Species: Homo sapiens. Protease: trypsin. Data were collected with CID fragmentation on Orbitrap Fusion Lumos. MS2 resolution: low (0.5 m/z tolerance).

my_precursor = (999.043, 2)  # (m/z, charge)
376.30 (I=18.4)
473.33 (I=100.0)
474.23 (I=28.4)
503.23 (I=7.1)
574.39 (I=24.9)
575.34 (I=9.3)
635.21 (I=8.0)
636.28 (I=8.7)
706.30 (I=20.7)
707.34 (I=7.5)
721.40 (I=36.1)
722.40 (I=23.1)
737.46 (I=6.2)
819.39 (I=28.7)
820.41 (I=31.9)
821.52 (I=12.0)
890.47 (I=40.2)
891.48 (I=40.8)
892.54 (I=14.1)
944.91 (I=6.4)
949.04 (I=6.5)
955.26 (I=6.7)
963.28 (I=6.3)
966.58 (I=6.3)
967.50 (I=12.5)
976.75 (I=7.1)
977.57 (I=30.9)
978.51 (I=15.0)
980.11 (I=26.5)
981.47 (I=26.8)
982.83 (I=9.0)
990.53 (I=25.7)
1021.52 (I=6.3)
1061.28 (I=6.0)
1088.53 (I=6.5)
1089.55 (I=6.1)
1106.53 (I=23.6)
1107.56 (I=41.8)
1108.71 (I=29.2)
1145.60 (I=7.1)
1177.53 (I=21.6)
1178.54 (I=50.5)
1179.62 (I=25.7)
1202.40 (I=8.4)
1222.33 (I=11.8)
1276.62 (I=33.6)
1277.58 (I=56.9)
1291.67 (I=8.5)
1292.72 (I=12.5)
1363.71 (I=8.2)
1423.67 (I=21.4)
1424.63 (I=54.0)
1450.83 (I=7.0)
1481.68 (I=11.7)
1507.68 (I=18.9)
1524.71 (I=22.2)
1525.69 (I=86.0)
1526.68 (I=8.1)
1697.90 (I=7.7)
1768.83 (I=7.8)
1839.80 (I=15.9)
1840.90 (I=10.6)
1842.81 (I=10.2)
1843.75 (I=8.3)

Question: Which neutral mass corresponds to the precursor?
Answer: (m/z − 1.00728) × 2 = 1996.071 Da.

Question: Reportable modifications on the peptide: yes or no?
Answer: Yes. Modification entry: a TMT 6/10/11-plex tag on the N-terminus, carbamidomethylation on C3 and a TMT 6/10/11-plex tag on K15.

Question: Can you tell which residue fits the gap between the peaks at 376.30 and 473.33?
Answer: That is a gap of 97.03, so it matches proline (P) (residue mass 97.05).

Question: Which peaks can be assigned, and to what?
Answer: 376.30 y1, 473.33 y2, 574.39 y3, 721.40 y4, 820.41 y5, 891.48 y6, 1107.56 y8, 1178.54 y9, 1291.67 y10, 635.21 b4, 706.30 b5, 819.39 b6, 890.47 b7, 977.57 b8, 1106.53 b9, 1177.53 b10, 1276.62 b11, 1423.67 b12, 1524.71 b13, 1088.53 b9-18, 474.23 y2 13C, 575.34 y3 13C, 707.34 b5 13C, 821.52 y5 13C, 892.54 y6 13C, 978.51 b8 13C, 1108.71 y8 13C, 1179.62 y9 13C

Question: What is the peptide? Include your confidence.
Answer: (tmt)-ASC(cam)SALASEAVFTPK(tmt), secure, 99%

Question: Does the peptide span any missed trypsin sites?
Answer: Count: 0.

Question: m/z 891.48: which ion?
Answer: m/z 891.48 is y6: the last 6 residues (AVFTPK), charge 1+.